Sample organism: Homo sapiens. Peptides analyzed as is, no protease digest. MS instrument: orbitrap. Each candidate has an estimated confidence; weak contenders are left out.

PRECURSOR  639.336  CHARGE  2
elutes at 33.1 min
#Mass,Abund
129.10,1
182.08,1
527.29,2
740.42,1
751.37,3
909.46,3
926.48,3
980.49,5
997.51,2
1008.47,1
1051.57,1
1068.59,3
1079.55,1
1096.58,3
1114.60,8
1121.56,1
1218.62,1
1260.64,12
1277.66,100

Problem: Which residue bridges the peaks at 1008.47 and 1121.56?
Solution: The step is 113.09; leucine or isoleucine (L/I) has residue mass 113.08 and matches it.

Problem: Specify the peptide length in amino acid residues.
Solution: Its length is 11 residues.

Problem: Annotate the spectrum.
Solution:
182.08  y1
527.29  b4
740.42  b6
751.37  y7
909.46  b8-NH3
926.48  b8
980.49  b9-NH3
997.51  b9
1008.47  y9
1068.59  a10
1079.55  b10-NH3
1096.58  b10
1121.56  y10
1277.66  parent

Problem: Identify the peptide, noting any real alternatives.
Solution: RLQEGRGEAVY (confidence 0.99)

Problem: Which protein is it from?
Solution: GTP-binding protein 2 (GTPBP2, Q9BX10), residues 92 to 102.

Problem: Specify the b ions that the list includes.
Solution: b4, b6, b8, b9 and b10.

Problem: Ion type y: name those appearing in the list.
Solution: y1, y7, y9 and y10.

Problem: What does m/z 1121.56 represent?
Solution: The ion y10 gives the peak at m/z 1121.56; it corresponds to the last 10 residues (LQEGRGEAVY), charge 1+.